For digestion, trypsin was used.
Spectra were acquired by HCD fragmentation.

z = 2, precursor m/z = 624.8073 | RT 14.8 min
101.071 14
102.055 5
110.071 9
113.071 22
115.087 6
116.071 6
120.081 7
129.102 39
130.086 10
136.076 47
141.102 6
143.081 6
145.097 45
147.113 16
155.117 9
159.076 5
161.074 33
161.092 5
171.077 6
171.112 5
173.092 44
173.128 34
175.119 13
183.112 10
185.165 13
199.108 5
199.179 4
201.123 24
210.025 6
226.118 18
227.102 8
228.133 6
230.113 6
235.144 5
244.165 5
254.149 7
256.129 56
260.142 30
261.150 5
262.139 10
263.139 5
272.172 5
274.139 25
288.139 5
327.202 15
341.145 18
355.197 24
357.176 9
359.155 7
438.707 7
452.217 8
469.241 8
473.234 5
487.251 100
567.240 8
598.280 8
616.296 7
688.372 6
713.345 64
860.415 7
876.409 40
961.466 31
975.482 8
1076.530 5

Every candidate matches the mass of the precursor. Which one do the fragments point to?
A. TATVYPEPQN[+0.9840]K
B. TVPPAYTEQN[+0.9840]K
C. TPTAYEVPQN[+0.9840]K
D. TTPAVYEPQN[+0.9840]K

A, namely TATVYPEPQN[+0.9840]K. b and y ions with a match: 12 for A, 3 for B, 4 for C and 4 for D.

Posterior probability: 85%
Other contenders: TATVYPEPQ[+0.9840]NK - 15%
Peaks accounted for for the leading candidate:
147.113 → y_1
262.139 → y_2
487.251 → y_4
616.296 → y_5
713.345 → y_6
357.176 → y_6(2+)
876.409 → y_7
438.707 → y_7(2+)
975.482 → y_8
1076.530 → y_9
173.092 → b_2
274.139 → b_3
129.102 → y_1-H2O
130.086 → y_1-NH3
469.241 → y_4-H2O
598.280 → y_5-H2O
256.129 → b_3-H2O
355.197 → b_4-H2O
145.097 → a_2
173.128 → internal TV-CO
183.112 → internal TV-H2O
199.108 → internal PE-CO
201.123 → internal TV
226.118 → internal PQ
227.102 → internal PE
235.144 → internal VY-CO
263.139 → internal VY
341.145 → internal PQN[+0.9840]
452.217 → internal PEPQ
567.240 → internal PEPQN[+0.9840]
101.071 → Imm-Q
102.055 → Imm-E
136.076 → Imm-Y